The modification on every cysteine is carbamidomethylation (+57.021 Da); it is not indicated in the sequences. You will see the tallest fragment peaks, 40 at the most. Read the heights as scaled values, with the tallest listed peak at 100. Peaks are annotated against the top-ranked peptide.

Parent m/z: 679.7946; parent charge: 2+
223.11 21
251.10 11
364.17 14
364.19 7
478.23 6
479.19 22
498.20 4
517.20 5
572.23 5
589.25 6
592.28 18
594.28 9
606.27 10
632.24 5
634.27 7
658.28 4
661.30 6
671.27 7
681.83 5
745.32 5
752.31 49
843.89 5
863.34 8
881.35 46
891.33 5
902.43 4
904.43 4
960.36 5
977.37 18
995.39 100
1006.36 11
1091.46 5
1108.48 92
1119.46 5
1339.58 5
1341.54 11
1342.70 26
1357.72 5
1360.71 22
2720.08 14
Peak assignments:
y3 +GCK 364.17
y4 +D 479.19
y5 +L 592.28
y6 +C 752.31
y7 +E 881.35
y8 +N 995.39
y8(2+) 498.20
y9 +I 1108.48
b2 +SY 251.10
b3 +I 364.19
b4 +N 478.23
y7-H2O 863.34
y9-NH3 1091.46
a2 223.11
parent-NH3(2+) 671.27
Proposed sequence: SYINECLDGCK
Reliability: 99%
Close rivals: n/a
Calculated mass: 1357.5642 Da | Explained intensity: 67% | Cleavages seen: 7 of 10

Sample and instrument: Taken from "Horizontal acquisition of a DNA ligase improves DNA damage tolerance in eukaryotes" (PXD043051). The sample analysed here came from Adineta vaga. Protein digestion was performed with trypsin. Measured on timsTOF Pro.